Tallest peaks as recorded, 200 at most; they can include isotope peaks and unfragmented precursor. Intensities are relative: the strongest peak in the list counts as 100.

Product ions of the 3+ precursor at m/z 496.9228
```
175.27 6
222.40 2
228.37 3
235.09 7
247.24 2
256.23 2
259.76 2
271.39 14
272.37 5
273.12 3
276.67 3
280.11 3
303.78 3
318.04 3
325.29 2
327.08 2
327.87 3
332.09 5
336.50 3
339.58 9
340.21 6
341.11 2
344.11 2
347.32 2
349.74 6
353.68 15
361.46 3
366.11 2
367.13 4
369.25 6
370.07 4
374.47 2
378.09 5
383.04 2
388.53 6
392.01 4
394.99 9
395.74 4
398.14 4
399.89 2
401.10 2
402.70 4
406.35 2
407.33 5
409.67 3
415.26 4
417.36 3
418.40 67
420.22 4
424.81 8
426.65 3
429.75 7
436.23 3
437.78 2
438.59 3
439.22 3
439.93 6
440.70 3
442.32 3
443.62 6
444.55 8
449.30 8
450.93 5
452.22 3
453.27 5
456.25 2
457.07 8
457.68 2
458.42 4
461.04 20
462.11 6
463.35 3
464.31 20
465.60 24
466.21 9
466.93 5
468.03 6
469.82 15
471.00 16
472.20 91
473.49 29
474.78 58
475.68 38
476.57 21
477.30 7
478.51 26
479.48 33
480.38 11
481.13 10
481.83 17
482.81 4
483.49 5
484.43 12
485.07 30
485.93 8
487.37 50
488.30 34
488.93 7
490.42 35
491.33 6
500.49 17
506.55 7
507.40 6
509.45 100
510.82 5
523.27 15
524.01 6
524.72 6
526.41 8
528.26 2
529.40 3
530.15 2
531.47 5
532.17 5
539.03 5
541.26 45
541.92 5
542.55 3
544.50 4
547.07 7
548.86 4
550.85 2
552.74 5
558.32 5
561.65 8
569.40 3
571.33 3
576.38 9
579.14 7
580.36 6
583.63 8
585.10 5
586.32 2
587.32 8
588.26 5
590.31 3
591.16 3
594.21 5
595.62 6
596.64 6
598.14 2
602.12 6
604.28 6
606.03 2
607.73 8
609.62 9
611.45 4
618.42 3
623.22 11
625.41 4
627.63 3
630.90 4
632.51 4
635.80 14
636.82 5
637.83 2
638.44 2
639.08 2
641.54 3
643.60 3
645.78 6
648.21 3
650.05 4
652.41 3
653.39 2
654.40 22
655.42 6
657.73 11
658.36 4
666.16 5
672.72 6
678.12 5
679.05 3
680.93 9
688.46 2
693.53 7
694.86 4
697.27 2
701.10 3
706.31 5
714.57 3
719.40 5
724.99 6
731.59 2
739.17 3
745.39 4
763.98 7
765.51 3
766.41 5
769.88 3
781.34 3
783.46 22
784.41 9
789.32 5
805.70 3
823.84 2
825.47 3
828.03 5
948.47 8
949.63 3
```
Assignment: RVSEPHELPPGDR
Conf.: 0.99
Modifications: none | Monoisotopic mass: 1487.7481 Da | Intensity explained: 30% | Bond coverage: 6 of 12 | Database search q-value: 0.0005
What each peak is: 541.26 (y5) | 271.39 (y5²⁺) | 654.40 (y6 +L) | 783.46 (y7 +E) | 461.04 (y8²⁺ +H) | 509.45 (y9²⁺ +P) | 256.23 (b2 +RV) | 472.20 (b4 +SE) | 353.68 (b6²⁺ +PH) | 418.40 (b7²⁺ +E) | 948.47 (b8 +L) | 474.78 (b8²⁺) | 523.27 (b9²⁺ or y5-H2O) | 657.73 (b12²⁺ or y12-H2O²⁺) | 655.42 (y6 isotope) | 784.41 (y7 isotope) | 949.63 (b8 isotope)

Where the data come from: Organisms in this study: Mus musculus and Rattus norvegicus. Peptides were produced with trypsin as the protease. MS2 resolution: low (0.5 m/z tolerance).